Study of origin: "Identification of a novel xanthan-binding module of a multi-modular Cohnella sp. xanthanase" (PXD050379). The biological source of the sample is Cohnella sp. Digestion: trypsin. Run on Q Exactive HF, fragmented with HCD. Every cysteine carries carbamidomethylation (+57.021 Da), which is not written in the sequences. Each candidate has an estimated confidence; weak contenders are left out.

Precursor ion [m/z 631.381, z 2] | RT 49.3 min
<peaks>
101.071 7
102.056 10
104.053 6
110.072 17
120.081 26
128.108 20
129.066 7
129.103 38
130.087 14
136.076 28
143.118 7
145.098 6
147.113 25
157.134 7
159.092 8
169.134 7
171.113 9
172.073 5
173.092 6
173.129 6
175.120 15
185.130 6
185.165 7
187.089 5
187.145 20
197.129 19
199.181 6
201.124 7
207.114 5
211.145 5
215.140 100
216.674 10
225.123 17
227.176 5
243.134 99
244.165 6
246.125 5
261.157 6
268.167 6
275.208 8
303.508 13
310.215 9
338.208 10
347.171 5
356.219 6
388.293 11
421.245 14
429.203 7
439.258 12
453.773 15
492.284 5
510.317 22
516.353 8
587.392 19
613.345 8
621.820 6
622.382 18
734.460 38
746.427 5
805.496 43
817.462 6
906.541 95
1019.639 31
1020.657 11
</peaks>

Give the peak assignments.
y1 +K (147.113), y2 +K (275.208), y3 +L (388.293), y4 +Q (516.353), y5 +A (587.392), y6 +F (734.460), y7 +A (805.496), y8 +T (906.541), y8 2+ (453.773), y9 +I (1019.639), y9 2+ (510.317), b2 +EL (243.134), b3 +I (356.219), y1-H2O (129.103), y1-NH3 (130.087), b2-H2O (225.123), b3-H2O (338.208), b4-H2O (439.258), a1 (102.056), a2 (215.140), p-H2O 2+ (622.382), int(TA-CO) (145.098), int(TA) (173.092), int(LI-CO) (199.181), int(LI) (227.176), int(FAQ) (347.171), imm Q (101.071), imm F (120.081)

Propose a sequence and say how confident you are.
ELITAFAQLKK (very high)

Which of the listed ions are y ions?
y1, y2, y3, y4, y5, y6, y7, y8 and y9.